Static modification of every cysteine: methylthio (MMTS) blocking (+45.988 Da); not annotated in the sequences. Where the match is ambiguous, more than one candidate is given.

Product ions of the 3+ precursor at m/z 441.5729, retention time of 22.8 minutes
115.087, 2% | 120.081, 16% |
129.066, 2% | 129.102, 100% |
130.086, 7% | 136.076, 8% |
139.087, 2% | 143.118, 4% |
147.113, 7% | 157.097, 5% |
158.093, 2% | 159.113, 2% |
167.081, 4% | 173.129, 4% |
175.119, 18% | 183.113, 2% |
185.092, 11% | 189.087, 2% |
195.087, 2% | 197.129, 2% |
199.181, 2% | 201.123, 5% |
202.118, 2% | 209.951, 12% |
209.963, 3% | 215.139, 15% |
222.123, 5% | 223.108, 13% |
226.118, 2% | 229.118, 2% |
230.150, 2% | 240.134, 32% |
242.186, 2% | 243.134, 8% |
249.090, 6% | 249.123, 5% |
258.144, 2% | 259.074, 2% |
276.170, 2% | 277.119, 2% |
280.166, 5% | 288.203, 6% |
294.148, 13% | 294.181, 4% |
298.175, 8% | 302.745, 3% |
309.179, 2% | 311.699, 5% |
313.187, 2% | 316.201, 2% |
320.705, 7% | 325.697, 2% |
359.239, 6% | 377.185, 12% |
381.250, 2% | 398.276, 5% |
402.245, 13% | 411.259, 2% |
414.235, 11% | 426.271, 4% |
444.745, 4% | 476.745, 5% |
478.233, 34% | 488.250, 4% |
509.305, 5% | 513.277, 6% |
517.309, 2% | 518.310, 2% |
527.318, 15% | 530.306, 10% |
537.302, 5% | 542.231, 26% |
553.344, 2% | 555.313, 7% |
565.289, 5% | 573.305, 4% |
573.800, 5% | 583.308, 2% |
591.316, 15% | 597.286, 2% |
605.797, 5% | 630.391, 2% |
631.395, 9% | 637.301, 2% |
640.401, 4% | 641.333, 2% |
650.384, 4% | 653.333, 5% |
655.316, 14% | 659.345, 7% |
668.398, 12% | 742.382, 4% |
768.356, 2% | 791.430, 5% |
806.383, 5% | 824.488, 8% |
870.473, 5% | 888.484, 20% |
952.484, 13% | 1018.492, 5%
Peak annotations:
mz,ion
129.10,y1-18
130.09,y1-17
147.11,y1
215.14,a2
230.15,y2-64
243.13,b2
277.12,y2-17
294.15,y2
325.70,b6-18^2+
377.19,y3-64
444.75,y8-64^2+
476.75,y8^2+
478.23,y4-64
527.32,a5
537.30,b5-18
542.23,y4
555.31,b5
591.32,y5-64
637.30,y5-18
640.40,a6
650.38,b6-18
655.32,y5
668.40,b6
791.43,y7-64
888.48,y8-64
952.48,y8
Possible sequences:
1. IEKPSLLTM(+15.99)M(+15.99)K | 99%
Calculated mass: 1321.6985 Da
Intensity explained: 48%
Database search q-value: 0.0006
Measured neutral mass: 1321.697 Da
Order not shown by the fragments: I1-E2, P4-S5, T8-M9
Further peaks fit a co-eluting peptide: IKFEM(+15.99)EQNLR (3+), giving y1 175.12, b2 242.19, y2 288.20, y3 402.25, y4 530.31, y5 659.35, y6 806.38

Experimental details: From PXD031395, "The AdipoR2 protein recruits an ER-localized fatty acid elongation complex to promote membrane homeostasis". Species in the dataset: Caenorhabditis elegans and Homo sapiens. Conditions of this sample: strain: HEK293; material: cells; genotype: HA::AdipoR2 stable expression; extract: anti-HA immunoprecipitate; method: Q Exactive HF, HCD. Protease used: trypsin. Frag. method: HCD.